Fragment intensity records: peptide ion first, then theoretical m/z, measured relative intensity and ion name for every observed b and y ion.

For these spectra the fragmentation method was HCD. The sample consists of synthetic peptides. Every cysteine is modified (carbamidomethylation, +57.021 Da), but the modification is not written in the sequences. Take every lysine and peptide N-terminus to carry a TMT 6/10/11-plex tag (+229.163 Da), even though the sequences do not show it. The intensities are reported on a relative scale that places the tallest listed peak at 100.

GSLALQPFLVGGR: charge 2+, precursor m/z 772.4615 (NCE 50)
175.119	24 = y1
232.140	5 = y2
287.192	21 = b1
289.162	10 = y3
373.221	5 = y7++
374.224	55 = b2
388.230	7 = y4
487.308	60 = b3
501.314	4 = y5
558.345	100 = b4
648.383	1 = y6
671.429	26 = b5
745.436	5 = y7
799.488	15 = b6

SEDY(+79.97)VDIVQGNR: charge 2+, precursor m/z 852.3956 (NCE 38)
175.119	57 = y1
289.162	7 = y2
317.202	27 = b1
346.183	27 = y3
446.245	23 = b2
474.242	26 = y4
561.272	68 = b3
573.310	21 = y5
686.394	100 = y6
801.421	12 = y7
900.490	7 = y8
903.370	11 = b5
1018.397	73 = b6
1131.481	21 = b7
1143.519	16 = y9
1230.549	11 = b8
1258.546	6 = y10
1358.608	3 = b9
1415.629	2 = b10
1529.672	11 = b11

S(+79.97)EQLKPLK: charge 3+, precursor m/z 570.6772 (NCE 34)
376.276	100 = y1
397.169	10 = b1
472.339	19 = y4++
489.360	6 = y2
526.211	3 = b2
528.881	18 = y5++
562.810	41 = b5++
586.413	78 = y3
592.910	16 = y6++
654.270	5 = b3
657.431	17 = y7++
767.354	4 = b4

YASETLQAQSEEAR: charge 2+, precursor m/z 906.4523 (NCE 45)
175.119	100 = y1
246.156	87 = y2
375.199	26 = y3
393.234	96 = b1
464.271	50 = b2
504.241	7 = y4
551.303	38 = b3
591.273	10 = y5
680.345	77 = b4
719.332	7 = y6
781.393	81 = b5
790.369	15 = y7
894.477	23 = b6
918.428	7 = y8
1022.536	14 = b7
1031.512	8 = y9
1132.559	11 = y10
1348.634	5 = y12

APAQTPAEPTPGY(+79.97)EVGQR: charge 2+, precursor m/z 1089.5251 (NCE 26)
175.119	19 = y1
301.207	100 = b1
303.178	4 = y2
360.199	15 = y3
459.267	13 = y4
469.297	12 = b3
588.310	3 = y5
597.356	34 = b4
698.403	86 = b5
740.827	4 = y13++
866.493	24 = b7
939.425	83 = y17++
985.414	39 = y8
995.536	73 = b8
1086.462	6 = y9
1183.514	75 = y10
1193.636	25 = b10
1312.557	6 = y11
1383.594	4 = y12
1480.647	51 = y13
1581.694	14 = y14
1719.783	4 = b14
1818.851	3 = b15
1877.843	21 = y17

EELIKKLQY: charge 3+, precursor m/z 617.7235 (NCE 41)
182.081	5 = y1
310.140	4 = y2
359.213	47 = b1
488.255	94 = b2
536.344	26 = b5++
569.373	16 = y5++
601.339	100 = b3
625.915	11 = y6++
682.458	18 = y7++
714.424	71 = b4
714.973	6 = b6++
746.979	26 = y8++
780.482	41 = y4
1071.681	5 = b5
1137.740	14 = y5
1250.824	6 = y6

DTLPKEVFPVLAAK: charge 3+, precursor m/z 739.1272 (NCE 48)
345.197	100 = b1
376.276	70 = y1
446.245	98 = b2
447.313	56 = y2
507.323	27 = b5++
518.350	50 = y3
559.329	63 = b3
571.845	80 = b6++
621.379	25 = b7++
631.434	34 = y4
694.913	15 = b8++
730.502	7 = y5
743.440	3 = b9++
792.974	2 = b10++
827.555	21 = y6
829.026	1 = y11++
974.624	4 = y7
1013.640	3 = b5
1142.682	5 = b6

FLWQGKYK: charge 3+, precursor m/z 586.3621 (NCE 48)
376.276	39 = y1
377.239	100 = b1
448.802	2 = y3++
477.313	6 = y4++
490.323	56 = b2
539.339	27 = y2
541.342	7 = y5++
609.874	1 = b6++
634.382	5 = y6++
676.402	15 = b3
690.924	4 = y7++
804.461	7 = b4
861.482	4 = b5
953.618	5 = y4
1081.677	2 = y5

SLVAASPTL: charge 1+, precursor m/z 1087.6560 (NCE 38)
233.150	5 = y2
317.202	58 = b1
330.202	10 = y3
417.234	2 = y4
430.286	100 = b2
529.355	94 = b3
600.392	93 = b4
671.429	46 = b5
758.461	16 = b6

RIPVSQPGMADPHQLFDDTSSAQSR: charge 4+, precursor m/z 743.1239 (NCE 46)
175.119	39 = y1
193.639	9 = b1++
250.181	2 = b2++
262.151	13 = y2
298.708	7 = b3++
348.242	7 = b4++
386.271	48 = b1
390.210	6 = y3
391.758	17 = b5++
455.787	59 = b6++
461.247	9 = y4
499.355	10 = b2
504.314	17 = b7++
532.824	100 = b8++
548.279	11 = y5
596.408	4 = b3
598.345	29 = b9++
633.863	10 = b10++
635.311	15 = y6
691.377	63 = b11++
695.477	8 = b4
736.358	63 = y7
739.903	2 = b12++
746.345	2 = y13++
782.509	19 = b5
851.385	36 = y8
852.385	13 = y15++
910.567	32 = b6
966.412	16 = y9
1064.641	10 = b8
1113.481	21 = y10
1226.565	21 = y11
1354.623	6 = y12
1381.746	5 = b11